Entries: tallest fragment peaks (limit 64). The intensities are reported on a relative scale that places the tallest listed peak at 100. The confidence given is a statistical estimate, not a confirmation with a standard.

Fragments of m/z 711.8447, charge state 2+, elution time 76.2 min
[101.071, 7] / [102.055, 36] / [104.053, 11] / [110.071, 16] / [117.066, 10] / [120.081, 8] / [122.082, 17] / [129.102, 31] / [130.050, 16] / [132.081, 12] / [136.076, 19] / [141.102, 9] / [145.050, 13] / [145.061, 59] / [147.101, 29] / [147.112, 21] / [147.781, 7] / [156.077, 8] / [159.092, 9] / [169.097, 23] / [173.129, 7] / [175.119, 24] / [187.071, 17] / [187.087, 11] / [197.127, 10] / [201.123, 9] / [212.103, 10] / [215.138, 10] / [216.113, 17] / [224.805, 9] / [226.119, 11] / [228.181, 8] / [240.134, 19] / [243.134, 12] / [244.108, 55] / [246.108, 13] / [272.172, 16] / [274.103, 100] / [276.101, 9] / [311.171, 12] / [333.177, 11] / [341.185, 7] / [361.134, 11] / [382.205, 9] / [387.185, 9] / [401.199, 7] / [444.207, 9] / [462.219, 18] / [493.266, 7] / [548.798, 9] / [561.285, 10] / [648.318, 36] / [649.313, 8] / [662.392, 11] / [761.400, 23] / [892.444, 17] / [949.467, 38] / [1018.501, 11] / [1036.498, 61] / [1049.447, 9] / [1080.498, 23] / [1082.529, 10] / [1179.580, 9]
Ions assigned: 274.103 is b3+; 1036.498 is y10+; 145.061 is b2+; 949.467 is y9+; 102.055 is E immonium; 648.318 is y6+; 129.102 is y1-H2O+; 761.400 is y7+; 147.112 is y1+; 462.219 is y4+; 892.444 is y8+; 187.071 is internal-GE; 246.108 is a3+; 243.134 is internal-EI; 333.177 is y3+; 104.053 is M immonium; 117.066 is a2+; 561.285 is y5+; 215.138 is internal-EI-CO; 201.123 is internal-IS; 387.185 is b4+; 276.101 is internal-SGM; 444.207 is y4-H2O+; 173.129 is internal-IS-CO
Match: SGEISGMLSVEGEK, 99%
Elemental formula: C58H99N15O24S
Matched intensity: 52%
Bonds covered: 11 of 13
Residues whose order the peaks leave open: S1-G2, G12-E13

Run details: Sample origin: Chlamydomonas reinhardtii. Recorded for this sample: strain: 21gr (CC-1690, mt+); genotype: wild type; material: cilia. The proteins were cleaved with trypsin. For these measurements the instrument was Q Exactive HF and fragmentation was done by HCD.